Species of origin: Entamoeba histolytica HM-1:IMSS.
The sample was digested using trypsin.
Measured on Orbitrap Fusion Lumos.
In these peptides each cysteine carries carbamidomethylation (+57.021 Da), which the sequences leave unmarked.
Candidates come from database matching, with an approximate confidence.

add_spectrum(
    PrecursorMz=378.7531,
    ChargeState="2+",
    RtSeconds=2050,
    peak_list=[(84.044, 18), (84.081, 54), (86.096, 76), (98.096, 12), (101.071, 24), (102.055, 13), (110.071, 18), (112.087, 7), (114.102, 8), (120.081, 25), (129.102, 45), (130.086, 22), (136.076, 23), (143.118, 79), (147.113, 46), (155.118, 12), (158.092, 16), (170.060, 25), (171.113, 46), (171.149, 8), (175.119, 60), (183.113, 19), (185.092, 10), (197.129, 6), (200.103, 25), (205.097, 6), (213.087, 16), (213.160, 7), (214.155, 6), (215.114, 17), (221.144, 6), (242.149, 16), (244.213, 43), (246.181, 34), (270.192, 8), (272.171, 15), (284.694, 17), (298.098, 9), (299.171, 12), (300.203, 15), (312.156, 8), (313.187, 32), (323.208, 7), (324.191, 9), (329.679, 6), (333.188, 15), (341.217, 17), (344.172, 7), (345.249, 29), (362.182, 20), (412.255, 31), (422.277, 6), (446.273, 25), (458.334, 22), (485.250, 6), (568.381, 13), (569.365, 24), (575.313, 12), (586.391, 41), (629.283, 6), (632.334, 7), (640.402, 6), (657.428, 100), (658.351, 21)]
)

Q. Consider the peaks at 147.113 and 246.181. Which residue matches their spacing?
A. For a gap of 99.068, the match is valine (V), with residue mass 99.068.

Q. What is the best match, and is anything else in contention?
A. VAQIVVK
Assignment confidence: confident, 99%

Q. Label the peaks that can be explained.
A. 147.113 y1, 246.181 y2, 345.249 y3, 458.334 y4, 586.391 y5, 657.428 y6, 171.113 b2, 299.171 b3, 412.255 b4, 129.102 y1-18, 130.086 y1-17, 569.365 y5-17, 640.402 y6-17, 143.118 a2, 200.103 internal-AQ, 213.160 internal-IV, 214.155 internal-QI-28, 242.149 internal-QI, 313.187 internal-AQI, 341.217 internal-QIV, 84.044 imm. Q-17, 84.081 imm. K-17, 86.096 imm. L/I, 101.071 imm. Q

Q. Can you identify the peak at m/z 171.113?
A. The signal at m/z 171.113 corresponds to b2, namely the first 2 residues (VA), charge 1+.